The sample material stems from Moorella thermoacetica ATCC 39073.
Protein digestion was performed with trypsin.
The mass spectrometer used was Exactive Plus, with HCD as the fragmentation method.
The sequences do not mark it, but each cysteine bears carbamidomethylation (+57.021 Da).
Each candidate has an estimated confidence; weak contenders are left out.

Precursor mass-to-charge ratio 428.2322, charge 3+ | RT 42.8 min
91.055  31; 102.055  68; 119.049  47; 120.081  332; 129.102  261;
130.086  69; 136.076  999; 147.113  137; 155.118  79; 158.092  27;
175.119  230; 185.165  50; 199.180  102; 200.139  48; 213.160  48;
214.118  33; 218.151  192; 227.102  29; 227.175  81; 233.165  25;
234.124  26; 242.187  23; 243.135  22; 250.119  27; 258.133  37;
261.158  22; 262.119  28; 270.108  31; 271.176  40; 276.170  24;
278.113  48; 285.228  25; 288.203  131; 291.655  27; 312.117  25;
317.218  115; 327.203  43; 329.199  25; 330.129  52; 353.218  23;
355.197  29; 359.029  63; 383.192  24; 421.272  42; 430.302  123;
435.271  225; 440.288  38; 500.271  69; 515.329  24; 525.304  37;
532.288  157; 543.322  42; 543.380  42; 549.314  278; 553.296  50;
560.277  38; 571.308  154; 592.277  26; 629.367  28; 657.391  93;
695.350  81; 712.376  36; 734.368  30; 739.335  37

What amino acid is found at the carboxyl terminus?
Arginine (R).

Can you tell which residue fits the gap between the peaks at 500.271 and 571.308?
Gap: 71.037 | Match: alanine (A) | Residue mass: 71.037

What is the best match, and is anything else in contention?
{"KIEEAYNFIR": "secure, 99%"}

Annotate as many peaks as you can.
175.119 y1
288.203 y2
435.271 y3
549.314 y4
712.376 y5
242.187 b2
500.271 b4
571.308 b5
734.368 b6
158.092 y1-17
271.176 y2-17
532.288 y4-17
695.350 y5-17
353.218 b3-18
553.296 b5-18
233.165 internal-FI-28
234.124 internal-NF-28
243.135 internal-IE
250.119 internal-YN-28
261.158 internal-FI
262.119 internal-NF
278.113 internal-YN
312.117 internal-EEA-18
330.129 internal-EEA
102.055 imm. E
120.081 imm. F
136.076 imm. Y

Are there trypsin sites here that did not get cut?
n = 1; after K1.